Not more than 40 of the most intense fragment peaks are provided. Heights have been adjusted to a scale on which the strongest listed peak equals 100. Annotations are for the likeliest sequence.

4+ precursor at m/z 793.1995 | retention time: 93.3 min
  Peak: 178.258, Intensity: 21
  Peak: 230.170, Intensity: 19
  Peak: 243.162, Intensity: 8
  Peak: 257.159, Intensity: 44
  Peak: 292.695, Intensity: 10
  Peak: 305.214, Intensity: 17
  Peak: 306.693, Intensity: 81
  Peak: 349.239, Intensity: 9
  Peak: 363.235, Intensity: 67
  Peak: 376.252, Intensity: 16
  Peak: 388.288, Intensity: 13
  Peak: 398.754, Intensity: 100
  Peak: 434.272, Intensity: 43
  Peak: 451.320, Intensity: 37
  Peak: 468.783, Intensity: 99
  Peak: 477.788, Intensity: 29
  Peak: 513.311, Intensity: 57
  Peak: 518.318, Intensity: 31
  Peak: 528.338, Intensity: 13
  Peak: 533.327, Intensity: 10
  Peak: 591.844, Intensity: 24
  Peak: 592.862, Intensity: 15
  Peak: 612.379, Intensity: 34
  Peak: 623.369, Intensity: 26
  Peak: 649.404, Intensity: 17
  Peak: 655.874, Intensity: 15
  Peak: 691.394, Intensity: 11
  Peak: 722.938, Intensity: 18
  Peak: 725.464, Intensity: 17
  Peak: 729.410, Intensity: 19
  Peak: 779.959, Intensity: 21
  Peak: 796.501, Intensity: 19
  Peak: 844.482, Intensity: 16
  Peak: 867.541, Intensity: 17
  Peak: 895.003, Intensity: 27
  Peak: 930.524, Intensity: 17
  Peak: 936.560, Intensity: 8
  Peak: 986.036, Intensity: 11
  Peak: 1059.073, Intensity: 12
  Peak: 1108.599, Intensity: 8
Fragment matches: 451.32: y1+; 623.37: y3+; 528.34: y4++; 592.86: y5++; 649.40: y6++; 722.94: y7++; 779.96: y8++; 844.48: y9++; 895.00: y10++; 930.52: y11++; 1059.07: y13++; 1108.60: y14++; 376.25: b1+; 513.31: b2+; 257.16: b2++; 612.38: b3+; 306.69: b3++; 725.46: b4+; 363.24: b4++; 796.50: b5+; 398.75: b5++; 867.54: b6+; 434.27: b6++; 477.79: b7++; 591.84: b9++; 655.87: b10++; 691.39: b11++; 986.04: y12-NH3++; 936.56: b7-H2O+; 468.78: b7-H2O++; 518.32: b8-H2O++; 305.21: intact tag
Assignment: [TMTpro]-AHVLAASVEQATENFLEK[TMTpro]GDK[TMTpro], 99%
Formula: C122[13C]21H232N30[15N]6O43
Monoisotopic mass: 3168.7601 Da
Mass error: +2.8 ppm
Taxon: Mus musculus
Residues the ladder does not order: G19-D20

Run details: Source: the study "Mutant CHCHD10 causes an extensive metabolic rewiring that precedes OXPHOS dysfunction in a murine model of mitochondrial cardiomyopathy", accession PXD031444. Sample from Mus musculus. Sample details: material: heart. Protein digestion was performed with trypsin. Fragmentation was carried out by HCD, with Orbitrap Fusion Lumos as the instrument.